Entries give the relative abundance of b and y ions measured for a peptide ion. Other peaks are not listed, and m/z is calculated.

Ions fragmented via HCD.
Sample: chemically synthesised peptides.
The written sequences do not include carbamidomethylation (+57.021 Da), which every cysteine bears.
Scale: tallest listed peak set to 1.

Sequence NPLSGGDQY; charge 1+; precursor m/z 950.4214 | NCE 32
-----
(212.103 0.59) b2
(310.140 0.22) y2
(325.187 1.00) b3
(412.219 0.38) b4
(425.167 0.05) y3
(469.241 0.06) b5
(526.262 0.05) b6
(539.210 0.07) y5
(626.242 0.26) y6
(641.289 0.22) b7
(739.326 0.06) y7
(769.348 0.15) b8
(836.378 0.42) y8
-----

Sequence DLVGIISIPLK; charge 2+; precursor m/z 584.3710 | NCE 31
-----
(147.113 0.10) y1
(229.118 1.00) b2
(260.197 0.05) y2
(328.187 0.15) b3
(357.250 0.83) y3
(385.208 0.30) b4
(392.271 0.03) y7^2
(470.315 0.11) y9^2
(498.292 0.13) b5
(557.366 0.24) y5
(670.450 0.57) y6
(783.534 0.15) y7
(840.555 1.00) y8
(939.624 0.30) y9
-----

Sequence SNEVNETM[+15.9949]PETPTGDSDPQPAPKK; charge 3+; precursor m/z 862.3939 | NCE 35
-----
(147.113 0.05) y1
(202.082 0.65) b2
(331.125 0.68) b3
(372.261 0.33) y3
(430.193 0.10) b4
(540.350 0.49) y5
(669.338 0.17) y13^2
(765.462 1.00) y7
(832.910 0.23) y16^2
(967.521 0.11) y9
(1139.569 0.08) y11
(1240.617 0.07) y12
(1337.670 0.45) y13
(1438.717 0.07) y14
(1664.813 0.15) y16
-----

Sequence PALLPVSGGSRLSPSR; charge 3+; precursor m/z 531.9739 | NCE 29
-----
(169.097 0.16) b2
(175.119 0.01) y1
(282.181 0.25) b3
(359.204 0.01) y3
(395.265 0.07) b4
(446.236 0.01) y4
(458.752 0.01) y9^2
(492.318 0.01) b5
(502.268 0.01) y10^2
(518.301 0.01) b11^2
(551.802 0.02) y11^2
(559.320 0.01) y5
(600.328 1.00) y12^2
(656.870 0.22) y13^2
(713.412 0.28) y14^2
(748.931 0.15) y15^2
-----

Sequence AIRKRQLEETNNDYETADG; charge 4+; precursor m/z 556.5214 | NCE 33
-----
(191.066 0.33) y2
(262.103 0.02) y3
(341.230 0.02) b3
(485.267 0.02) b12^3
(498.309 0.06) b8^2
(523.609 0.12) b13^3
(562.830 0.11) b9^2
(613.354 0.06) b10^2
(670.376 0.32) b11^2
(727.397 0.16) b12^2
(784.911 1.00) b13^2
(866.442 0.20) b14^2
(930.964 0.18) b15^2
-----

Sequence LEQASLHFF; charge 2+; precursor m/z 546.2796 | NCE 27
-----
(166.086 0.30) y1
(243.134 0.99) b2
(313.155 0.16) y2
(325.668 0.06) y5^2
(371.193 0.26) b3
(390.206 0.06) b7^2
(425.216 0.23) y7^2
(442.230 0.08) b4
(450.214 0.39) y3
(463.740 0.03) b8^2
(489.738 0.05) y8^2
(563.298 0.13) y4
(650.330 0.50) y5
(721.367 0.74) y6
(779.405 0.09) b7
(849.425 1.00) y7
(926.473 0.07) b8
(978.468 0.33) y8
-----

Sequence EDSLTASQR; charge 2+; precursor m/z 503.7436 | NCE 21
-----
(175.119 0.05) y1
(245.077 0.14) b2
(281.651 0.02) y5^2
(303.178 0.07) y2
(332.109 0.11) b3
(338.193 0.03) y6^2
(381.709 0.04) y7^2
(390.210 0.41) y3
(439.222 0.01) y8^2
(445.193 0.05) b4
(461.247 0.62) y4
(546.241 0.04) b5
(562.294 1.00) y5
(617.278 0.02) b6
(675.378 0.12) y6
(762.410 0.27) y7
(877.437 0.02) y8
-----

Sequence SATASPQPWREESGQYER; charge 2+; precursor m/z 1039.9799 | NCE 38
-----
(159.076 0.19) b2
(175.119 1.00) y1
(260.124 0.49) b3
(331.161 0.16) b4
(418.193 0.21) b5
(467.225 0.06) y3
(652.305 0.17) y5
(718.831 0.25) y11^2
(739.337 0.51) y6
(831.387 0.30) y13^2
(868.380 0.24) y7
(874.903 0.16) y14^2
(910.422 0.08) y15^2
(960.945 0.05) y16^2
(997.422 0.31) y8
(1340.623 0.15) b12
-----

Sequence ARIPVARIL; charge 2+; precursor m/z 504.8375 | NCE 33
-----
(132.102 0.08) y1
(219.645 0.01) b4^2
(228.146 0.35) b2
(245.186 0.09) y2
(269.179 0.01) b5^2
(304.698 0.03) b6^2
(334.726 0.22) y6^2
(341.230 0.13) b3
(382.748 0.71) b7^2
(391.268 0.04) y7^2
(401.287 0.03) y3
(438.282 0.01) b4
(439.290 0.08) b8^2
(469.319 0.05) y8^2
(472.324 0.09) y4
(537.351 0.27) b5
(571.393 0.06) y5
(608.388 0.14) b6
(668.445 1.00) y6
(764.489 0.01) b7
(781.529 0.46) y7
-----

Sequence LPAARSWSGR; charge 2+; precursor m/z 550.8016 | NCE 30
-----
(175.119 0.98) y1
(211.144 0.23) b2
(282.181 0.09) b3
(319.172 0.08) y3
(410.215 0.10) y7^2
(445.733 0.14) y8^2
(494.260 1.00) y9^2
(505.252 0.09) y4
(509.319 0.11) b5
(592.284 0.54) y5
(926.484 0.51) b9
-----

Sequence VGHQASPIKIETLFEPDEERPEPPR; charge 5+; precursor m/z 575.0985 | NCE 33
-----
(157.097 0.01) b2
(175.119 0.07) y1
(251.145 0.01) y6^3
(272.172 0.01) y2
(294.156 0.06) b3
(294.159 0.06) y7^3
(339.172 0.01) b7^2
(369.224 0.20) y3
(376.214 0.05) y6^2
(407.867 0.35) y10^3
(422.215 0.04) b4
(440.735 0.09) y7^2
(459.761 0.01) b9^2
(493.252 0.06) b5
(505.257 0.20) y8^2
(516.303 0.03) b10^2
(562.770 0.23) y9^2
(580.284 0.11) b6
(580.825 0.03) b11^2
(595.320 0.07) y5
(611.297 1.00) y10^2
(631.349 0.10) b12^2
(675.818 0.12) y11^2
(677.337 0.01) b7
(687.891 0.07) b13^2
(749.352 0.09) y12^2
(761.425 0.02) b14^2
(790.421 0.09) b8
(805.894 0.01) y13^2
(918.516 0.02) b9
-----

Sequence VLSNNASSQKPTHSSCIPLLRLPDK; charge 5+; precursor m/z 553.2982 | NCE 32
-----
(147.113 0.23) y1
(213.160 0.43) b2
(262.140 0.02) y2
(300.192 0.02) b3
(359.193 0.13) y3
(472.277 0.04) y4
(476.303 0.64) y8^2
(512.617 0.07) y13^3
(528.278 0.05) b5
(532.845 0.03) y9^2
(578.650 0.15) y15^3
(599.315 0.03) b6
(621.349 0.07) y16^3
(628.378 0.07) y5
(656.376 0.04) y11^2
(664.035 0.04) y17^3
(693.046 0.16) y18^3
(699.892 0.17) y12^2
(722.056 0.40) y19^3
(741.462 0.11) y6
(745.735 0.25) y20^3
(768.422 0.11) y13^2
(783.750 0.20) y21^3
(818.946 0.03) y14^2
(821.764 0.06) y22^3
(850.775 0.06) y23^3
(854.546 0.07) y7
(867.472 0.36) y15^2
(931.519 0.06) y16^2
(951.599 1.00) y8
(1064.683 0.05) y9
(1082.581 0.06) y19^2
(1224.713 0.02) y10
(1311.745 0.03) y11
-----

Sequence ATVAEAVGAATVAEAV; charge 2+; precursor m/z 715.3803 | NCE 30
-----
(118.086 0.51) y1
(173.092 0.35) b2
(189.123 1.00) y2
(272.160 0.38) b3
(343.198 0.36) b4
(472.240 0.40) b5
(543.277 0.73) b6
(642.346 0.39) b7
(699.367 0.25) b8
(770.404 0.44) b9
(841.441 0.35) b10
(942.489 0.29) b11
-----

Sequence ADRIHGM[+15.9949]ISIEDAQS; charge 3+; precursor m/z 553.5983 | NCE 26
-----
(106.050 0.07) y1
(187.071 0.02) b2
(234.108 0.04) y2
(305.146 0.01) y3
(399.190 0.02) b7^2
(455.732 0.04) b8^2
(499.248 0.11) b9^2
(555.790 0.11) b10^2
(593.315 0.04) b5
(620.311 0.22) b11^2
(677.825 1.00) b12^2
(713.343 0.34) b13^2
(777.372 0.06) b14^2
(797.372 0.01) b7
(910.456 0.02) b8
(997.488 0.01) b9
-----